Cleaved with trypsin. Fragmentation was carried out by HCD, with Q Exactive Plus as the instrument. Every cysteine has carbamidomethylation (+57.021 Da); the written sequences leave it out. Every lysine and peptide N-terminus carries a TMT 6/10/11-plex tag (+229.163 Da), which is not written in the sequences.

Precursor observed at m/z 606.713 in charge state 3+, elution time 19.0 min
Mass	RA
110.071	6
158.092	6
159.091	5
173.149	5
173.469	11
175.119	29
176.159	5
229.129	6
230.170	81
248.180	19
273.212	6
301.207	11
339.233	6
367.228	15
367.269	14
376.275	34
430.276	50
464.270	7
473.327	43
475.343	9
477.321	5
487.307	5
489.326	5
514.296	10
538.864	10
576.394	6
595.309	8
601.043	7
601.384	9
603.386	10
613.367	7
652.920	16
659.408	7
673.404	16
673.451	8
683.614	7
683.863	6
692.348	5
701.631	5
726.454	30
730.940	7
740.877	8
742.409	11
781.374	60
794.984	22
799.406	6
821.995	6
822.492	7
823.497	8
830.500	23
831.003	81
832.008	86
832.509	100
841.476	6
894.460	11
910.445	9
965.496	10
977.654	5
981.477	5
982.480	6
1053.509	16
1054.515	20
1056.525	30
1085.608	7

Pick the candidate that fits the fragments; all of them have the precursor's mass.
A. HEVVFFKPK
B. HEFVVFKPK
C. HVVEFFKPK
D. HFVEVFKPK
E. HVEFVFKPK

HFVEVFKPK, labeled D. Looking at matched b and y ions, we get 8 for A, 10 for B, 8 for C, 14 for D and 10 for E.

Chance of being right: 99%
Identified fragments: immonium H = 110.07; whole tag = 230.17; a1 = 339.23; b1 = 367.23; y1 = 376.28; y2 = 473.33; y4^2 = 489.33; b2 = 514.30; y5^2 = 538.86; y6^2 = 603.39; b3 = 613.37; y7^2 = 652.92; b7^2 = 673.40; y8^2 = 726.45; b4 = 742.41; b5 = 841.48; y4 = 977.65
Further peaks fit a co-eluting peptide: AYMADIAAR (2+, m/z 605.82): y1 = 175.12; y4 = 430.28; b2 = 464.27; b3 = 595.31; b5 = 781.37; b6 = 894.46; y8 = 910.45; b7 = 965.50